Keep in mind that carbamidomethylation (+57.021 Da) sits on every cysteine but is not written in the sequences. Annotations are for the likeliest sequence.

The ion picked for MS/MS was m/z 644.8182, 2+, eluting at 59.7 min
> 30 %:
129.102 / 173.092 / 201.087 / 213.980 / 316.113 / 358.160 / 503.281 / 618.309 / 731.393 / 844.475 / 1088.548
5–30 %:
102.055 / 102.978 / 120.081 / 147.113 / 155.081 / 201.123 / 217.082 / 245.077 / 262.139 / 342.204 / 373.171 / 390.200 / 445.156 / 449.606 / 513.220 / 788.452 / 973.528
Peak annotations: {"147.113": "y1 +K", "262.139": "y2 +D", "390.200": "y3 +Q", "503.281": "y4 +L", "618.309": "y5 +D", "731.393": "y6 +L", "844.475": "y7 +L", "973.528": "y8 +E", "1088.548": "y9 +D", "201.087": "b2 +AE", "316.113": "b3 +D", "445.156": "b4 +E", "129.102": "y1-H2O", "373.171": "y3-NH3", "173.092": "a2", "217.082": "int ED-CO", "245.077": "int ED", "342.204": "int LLD", "358.160": "int DEL", "102.055": "imm. E"}
Best candidate: AEDELLDLQDK [firm]
Modifications: none
Calculated monoisotopic mass: 1287.6194 Da
Cleavages seen: 9 of 10
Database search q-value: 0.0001
Precursor neutral mass: 1287.622 Da

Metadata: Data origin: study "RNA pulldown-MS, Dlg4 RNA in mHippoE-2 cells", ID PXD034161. Sample origin: Mus musculus. Recorded for this sample: strain: mHippoE-2; material: hippocampal cell line lysate; extract: RNA pulldown, streptavidin-agarose, biotin elution. Proteins were subjected to digestion with trypsin. Spectrometer: Q Exactive HF.